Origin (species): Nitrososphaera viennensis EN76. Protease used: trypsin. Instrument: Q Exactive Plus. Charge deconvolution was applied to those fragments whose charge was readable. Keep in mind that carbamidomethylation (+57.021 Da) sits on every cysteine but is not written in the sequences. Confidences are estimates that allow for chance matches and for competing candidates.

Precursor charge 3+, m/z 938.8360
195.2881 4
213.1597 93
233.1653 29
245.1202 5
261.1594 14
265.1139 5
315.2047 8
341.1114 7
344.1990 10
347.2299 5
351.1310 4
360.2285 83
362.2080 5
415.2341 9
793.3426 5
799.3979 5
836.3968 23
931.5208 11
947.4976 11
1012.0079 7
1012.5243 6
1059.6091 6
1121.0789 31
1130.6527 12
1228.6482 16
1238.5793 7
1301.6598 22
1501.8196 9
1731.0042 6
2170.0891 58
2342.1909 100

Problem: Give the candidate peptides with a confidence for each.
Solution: VIFITAFEYTQEEIAKKVQNDSIK 0.99

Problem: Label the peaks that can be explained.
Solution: 2342.19 y20, 213.16 b2, 360.23 b3, 2170.09 y18, 1121.08 y19^2, 233.17 int IF-28, 1301.66 y22^2, 261.16 int IF, 1130.65 y10, 947.50 y16^2, 931.52 y8, 344.20 int FIT-18, 1501.82 y13, 1012.01 y17^2, 1059.61 y9, 362.21 int FIT, 347.23 y3

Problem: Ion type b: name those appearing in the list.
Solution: b2 and b3.

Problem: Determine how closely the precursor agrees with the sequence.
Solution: That is an error of +0.4 ppm, since the calculated m/z is 938.8356.

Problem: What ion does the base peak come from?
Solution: At m/z 2342.1909: y20, corresponding to the last 20 residues (TAFEYTQEEIAKKVQNDSIK), charge 1+.